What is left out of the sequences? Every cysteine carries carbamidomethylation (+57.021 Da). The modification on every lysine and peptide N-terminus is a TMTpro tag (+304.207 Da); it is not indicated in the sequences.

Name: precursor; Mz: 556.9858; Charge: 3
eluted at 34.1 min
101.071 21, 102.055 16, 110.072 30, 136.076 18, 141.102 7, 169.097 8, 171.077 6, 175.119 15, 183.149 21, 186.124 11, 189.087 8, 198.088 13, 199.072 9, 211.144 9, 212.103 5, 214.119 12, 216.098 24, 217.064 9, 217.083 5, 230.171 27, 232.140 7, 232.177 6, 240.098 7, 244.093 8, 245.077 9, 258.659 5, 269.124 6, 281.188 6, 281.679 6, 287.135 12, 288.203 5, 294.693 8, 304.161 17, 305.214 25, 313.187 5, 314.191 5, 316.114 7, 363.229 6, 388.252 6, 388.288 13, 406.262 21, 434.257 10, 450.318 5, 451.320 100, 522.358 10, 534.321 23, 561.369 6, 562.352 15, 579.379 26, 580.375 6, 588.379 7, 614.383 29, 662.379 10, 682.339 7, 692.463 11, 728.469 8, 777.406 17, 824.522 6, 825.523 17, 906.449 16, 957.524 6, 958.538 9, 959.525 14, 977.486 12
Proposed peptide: TQQDEAIQK (confident)
Precursor error: +1.0 ppm | Intensity explained: 41% | Bond coverage: 8 of 8
Peak identities:
101.071 21 Q immonium, 102.055 16 E immonium, 110.072 30 none, 136.076 18 none, 141.102 7 none, 169.097 8 none, 171.077 6 none, 175.119 15 none, 183.149 21 none, 186.124 11 none, 189.087 8 none, 198.088 13 none, 199.072 9 none, 211.144 9 none, 212.103 5 none, 214.119 12 none, 216.098 24 none, 217.064 9 none, 217.083 5 none, 230.171 27 none, 232.140 7 none, 232.177 6 none, 240.098 7 none, 244.093 8 none, 245.077 9 none, 258.659 5 none, 269.124 6 none, 281.188 6 none, 281.679 6 y2-NH3^2, 287.135 12 none, 288.203 5 none, 294.693 8 none, 304.161 17 none, 305.214 25 intact tag, 313.187 5 int(AIQ), 314.191 5 none, 316.114 7 int(DEA), 363.229 6 none, 388.252 6 none, 388.288 13 none, 406.262 21 b1, 434.257 10 none, 450.318 5 none, 451.320 100 y1, 522.358 10 none, 534.321 23 b2, 561.369 6 y2-H2O, 562.352 15 y2-NH3, 579.379 26 y2, 580.375 6 none, 588.379 7 none, 614.383 29 none, 662.379 10 b3, 682.339 7 none, 692.463 11 y3, 728.469 8 none, 777.406 17 b4, 824.522 6 none, 825.523 17 none, 906.449 16 b5, 957.524 6 none, 958.538 9 none, 959.525 14 none, 977.486 12 b6

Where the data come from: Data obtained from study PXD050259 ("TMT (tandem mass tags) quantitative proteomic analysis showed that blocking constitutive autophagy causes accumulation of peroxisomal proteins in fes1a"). Source organism: Arabidopsis thaliana. The sample: material: seedlings; medium: MS solid medium. Protease used: trypsin. Which instrument and fragmentation? Q Exactive HF and HCD.